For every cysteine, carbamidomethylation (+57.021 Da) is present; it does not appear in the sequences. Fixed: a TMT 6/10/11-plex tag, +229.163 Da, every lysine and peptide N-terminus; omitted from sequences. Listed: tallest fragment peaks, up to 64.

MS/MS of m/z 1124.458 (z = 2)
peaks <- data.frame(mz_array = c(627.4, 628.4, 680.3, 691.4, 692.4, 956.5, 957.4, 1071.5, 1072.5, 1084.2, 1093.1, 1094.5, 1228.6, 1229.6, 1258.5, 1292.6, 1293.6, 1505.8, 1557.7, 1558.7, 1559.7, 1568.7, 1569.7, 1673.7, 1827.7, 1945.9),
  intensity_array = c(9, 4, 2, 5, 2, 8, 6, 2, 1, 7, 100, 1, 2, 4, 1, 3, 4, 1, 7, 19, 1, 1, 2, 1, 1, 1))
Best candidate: QM[+15.9949]ADGGWGEDFESCEER
Estimated confidence: fairly high, 90%
Chemical formula: C89[13C]4H135N24[15N]O36S2; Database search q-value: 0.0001; Protein match: Lanosterol synthase (LSS, P48449); Position in protein: 623-639
Fragment matches:
680.3: y5
691.4: b4
692.4: b4 M+1
956.5: y7
957.4: y7 M+1
1292.6: b10
1557.7: y13
1568.7: b12

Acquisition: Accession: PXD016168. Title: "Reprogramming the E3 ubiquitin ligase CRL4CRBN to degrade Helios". The sample material stems from Homo sapiens. The sample: run type: fraction series; strain: Jurkat; material: cells; health: T-cell acute lymphoblastic leukemia cell line; time: 4 hours; tmt channels: vehicle (DMSO) x3, ALV1 1 µM, ALV2 1 µM; fraction: 11. Digestion protease: trypsin. Run on Orbitrap Fusion Lumos, fragmented with CID. Expect fragment mass errors of up to 0.5 m/z.